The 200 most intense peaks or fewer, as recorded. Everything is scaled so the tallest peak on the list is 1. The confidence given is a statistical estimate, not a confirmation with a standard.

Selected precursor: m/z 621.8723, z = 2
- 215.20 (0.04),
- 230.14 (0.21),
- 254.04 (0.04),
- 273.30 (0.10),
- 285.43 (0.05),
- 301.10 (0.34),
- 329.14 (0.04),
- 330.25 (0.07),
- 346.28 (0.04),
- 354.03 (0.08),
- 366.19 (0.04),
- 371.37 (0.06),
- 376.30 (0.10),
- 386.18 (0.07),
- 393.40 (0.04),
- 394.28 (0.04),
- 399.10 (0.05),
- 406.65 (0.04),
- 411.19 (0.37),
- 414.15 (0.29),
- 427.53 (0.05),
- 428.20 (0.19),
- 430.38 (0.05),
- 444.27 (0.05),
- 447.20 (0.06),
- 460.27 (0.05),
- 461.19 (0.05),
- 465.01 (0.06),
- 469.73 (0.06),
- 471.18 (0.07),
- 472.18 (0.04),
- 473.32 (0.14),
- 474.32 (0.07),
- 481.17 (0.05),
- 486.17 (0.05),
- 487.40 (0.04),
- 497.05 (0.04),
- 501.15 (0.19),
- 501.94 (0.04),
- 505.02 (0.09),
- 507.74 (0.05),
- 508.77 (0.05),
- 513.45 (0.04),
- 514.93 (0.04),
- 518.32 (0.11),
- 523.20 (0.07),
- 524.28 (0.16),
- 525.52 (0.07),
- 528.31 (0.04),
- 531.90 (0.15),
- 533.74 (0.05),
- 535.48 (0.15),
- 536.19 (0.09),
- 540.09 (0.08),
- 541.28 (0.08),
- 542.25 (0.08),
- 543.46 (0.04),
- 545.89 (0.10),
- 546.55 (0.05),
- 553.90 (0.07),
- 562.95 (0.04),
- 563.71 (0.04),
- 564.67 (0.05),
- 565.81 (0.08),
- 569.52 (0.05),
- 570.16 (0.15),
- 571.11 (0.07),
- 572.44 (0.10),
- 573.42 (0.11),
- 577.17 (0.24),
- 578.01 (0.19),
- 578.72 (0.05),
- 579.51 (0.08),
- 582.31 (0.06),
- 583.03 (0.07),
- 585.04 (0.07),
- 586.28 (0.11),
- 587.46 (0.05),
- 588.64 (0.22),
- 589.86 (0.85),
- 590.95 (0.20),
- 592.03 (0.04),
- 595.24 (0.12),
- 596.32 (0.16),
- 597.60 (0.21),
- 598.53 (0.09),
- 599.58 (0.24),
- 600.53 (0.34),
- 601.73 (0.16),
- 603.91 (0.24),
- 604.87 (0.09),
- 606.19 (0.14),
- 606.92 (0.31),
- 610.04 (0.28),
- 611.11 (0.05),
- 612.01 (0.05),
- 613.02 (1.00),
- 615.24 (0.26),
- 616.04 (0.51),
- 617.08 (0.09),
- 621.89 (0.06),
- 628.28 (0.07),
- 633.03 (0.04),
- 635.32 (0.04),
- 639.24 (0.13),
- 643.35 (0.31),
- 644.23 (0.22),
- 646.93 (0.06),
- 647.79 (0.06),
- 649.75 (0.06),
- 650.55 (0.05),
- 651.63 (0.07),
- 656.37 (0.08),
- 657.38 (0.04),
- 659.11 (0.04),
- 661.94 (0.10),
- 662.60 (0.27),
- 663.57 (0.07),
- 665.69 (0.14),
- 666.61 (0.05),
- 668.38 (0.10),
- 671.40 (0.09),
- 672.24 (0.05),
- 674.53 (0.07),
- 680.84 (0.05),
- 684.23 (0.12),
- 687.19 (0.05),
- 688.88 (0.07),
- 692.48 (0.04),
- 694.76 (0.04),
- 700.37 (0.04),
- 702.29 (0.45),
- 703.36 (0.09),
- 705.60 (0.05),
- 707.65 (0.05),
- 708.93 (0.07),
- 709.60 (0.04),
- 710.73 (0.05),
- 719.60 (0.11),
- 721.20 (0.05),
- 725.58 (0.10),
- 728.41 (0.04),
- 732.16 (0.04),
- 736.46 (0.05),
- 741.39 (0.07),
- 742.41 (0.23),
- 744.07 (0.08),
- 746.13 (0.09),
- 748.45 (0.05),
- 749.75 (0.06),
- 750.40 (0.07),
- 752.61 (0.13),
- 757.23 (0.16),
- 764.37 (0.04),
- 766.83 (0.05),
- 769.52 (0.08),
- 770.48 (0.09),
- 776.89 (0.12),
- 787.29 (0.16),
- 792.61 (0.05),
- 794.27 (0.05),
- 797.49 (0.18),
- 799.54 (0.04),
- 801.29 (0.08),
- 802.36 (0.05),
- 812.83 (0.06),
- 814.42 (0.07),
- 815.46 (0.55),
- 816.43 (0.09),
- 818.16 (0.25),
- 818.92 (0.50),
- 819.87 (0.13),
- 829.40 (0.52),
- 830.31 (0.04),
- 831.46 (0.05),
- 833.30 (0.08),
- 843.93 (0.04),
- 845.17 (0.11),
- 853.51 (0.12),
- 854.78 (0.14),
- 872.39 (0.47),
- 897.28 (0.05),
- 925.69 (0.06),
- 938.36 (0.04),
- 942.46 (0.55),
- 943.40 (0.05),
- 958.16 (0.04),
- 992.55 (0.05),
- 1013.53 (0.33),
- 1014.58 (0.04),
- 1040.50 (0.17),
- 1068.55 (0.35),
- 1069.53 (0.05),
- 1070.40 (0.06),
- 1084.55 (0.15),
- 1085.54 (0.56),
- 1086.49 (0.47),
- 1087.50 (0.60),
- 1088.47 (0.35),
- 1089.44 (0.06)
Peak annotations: y4 428.20; y5 541.28; y6 628.28; y7 742.41; y8 829.40; y9 942.46; b1 301.10; b2 414.15; b3 501.15; b4 615.24; b5 702.29; b6 815.46; b7 872.39; b9 1068.55; y4-NH3 411.19; a2 386.18; a3 473.32; prec-H2O++ 613.02; b5 isotope 703.36; b6 isotope 816.43; y8 isotope 830.31; y9 isotope 943.40; b9 isotope 1069.53
Possible sequences:
- (tmt)-ALSNSIGPVR	0.99
Modified residues: a TMT 6/10/11-plex tag on the N-terminus
Formula: C51[13C]4H96N15[15N]O16
Calculated monoisotopic mass: 1241.7295 Da
Error: +0.5 ppm
Explained intensity: 25%
Bonds covered: 8 of 9
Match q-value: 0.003
Protein match: Nidogen-1 (NID1, P14543)
Residues: 652-661
Precursor neutral mass: 1241.730 Da
Termini: one end was not made by the enzyme

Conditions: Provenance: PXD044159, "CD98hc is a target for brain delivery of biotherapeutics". Organism of origin: Homo sapiens. The proteins had been digested by trypsin. Instrument used: Orbitrap Fusion. Fragmentation used: CID. Fragments were measured at unit resolution, so match them within 0.5 m/z.